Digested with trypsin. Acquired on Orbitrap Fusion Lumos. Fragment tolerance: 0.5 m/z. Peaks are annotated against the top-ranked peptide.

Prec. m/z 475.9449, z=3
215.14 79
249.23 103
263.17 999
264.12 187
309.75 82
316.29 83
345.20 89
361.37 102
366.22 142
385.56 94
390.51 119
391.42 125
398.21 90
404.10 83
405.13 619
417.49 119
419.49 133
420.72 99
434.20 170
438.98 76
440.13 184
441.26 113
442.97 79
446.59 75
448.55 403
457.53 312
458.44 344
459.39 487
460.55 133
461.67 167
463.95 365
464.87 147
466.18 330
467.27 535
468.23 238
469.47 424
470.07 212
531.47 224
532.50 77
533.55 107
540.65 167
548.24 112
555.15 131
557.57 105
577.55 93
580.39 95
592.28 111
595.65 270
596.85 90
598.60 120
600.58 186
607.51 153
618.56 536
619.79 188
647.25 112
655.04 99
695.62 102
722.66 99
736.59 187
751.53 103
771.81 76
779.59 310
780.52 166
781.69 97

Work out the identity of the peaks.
{"361.37": "y3", "531.47": "y5", "618.56": "y6", "309.75": "y6²⁺", "366.22": "y7²⁺", "466.18": "y9²⁺", "398.21": "b3", "405.13": "b7²⁺", "448.55": "b8²⁺", "533.55": "b10²⁺", "215.14": "y2-NH3", "470.07": "prec-H2O³⁺", "532.50": "y5+i"}

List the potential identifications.
1) QRLPSLLSGLEGR (prob. 90%)

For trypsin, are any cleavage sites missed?
The chain stayed uncut after R2, which makes 1.

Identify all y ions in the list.
y3, y5, y6, y7 and y9.